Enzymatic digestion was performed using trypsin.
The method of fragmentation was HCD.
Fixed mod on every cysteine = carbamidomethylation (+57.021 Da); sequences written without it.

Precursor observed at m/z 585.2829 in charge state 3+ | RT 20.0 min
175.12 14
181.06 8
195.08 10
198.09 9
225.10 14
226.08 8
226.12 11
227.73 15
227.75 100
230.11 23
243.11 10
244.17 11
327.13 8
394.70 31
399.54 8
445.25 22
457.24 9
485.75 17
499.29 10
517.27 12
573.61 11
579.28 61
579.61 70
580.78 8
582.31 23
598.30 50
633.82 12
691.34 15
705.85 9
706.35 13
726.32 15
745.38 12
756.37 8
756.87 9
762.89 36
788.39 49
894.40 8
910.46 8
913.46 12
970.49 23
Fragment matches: 579.61 -> precursor-NH3+++; 579.28 -> precursor-H2O+++; 598.30 -> y11++; 970.49 -> y9; 582.31 -> y5; 445.25 -> y4; 485.75 -> y9++; 225.10 -> b2-H2O; 175.12 -> y1; 706.35 -> y14++ M+1; 745.38 -> y6; 913.46 -> y8; 633.82 -> y12++; 226.12 -> int. PQ; 243.11 -> b2; 705.85 -> y14++; 457.24 -> y8++; 756.87 -> y15++ M+1; 226.08 -> b2-NH3; 756.37 -> y15++; 327.13 -> b3-NH3
ID: QNTGSAPQGPAYHGVNR
Certainty: very high
Mods: none; Molecular formula: C73H112N26O25; Theoretical neutral mass: 1752.8292 Da; Explained intensity: 52%; Bonds covered: 10 of 16; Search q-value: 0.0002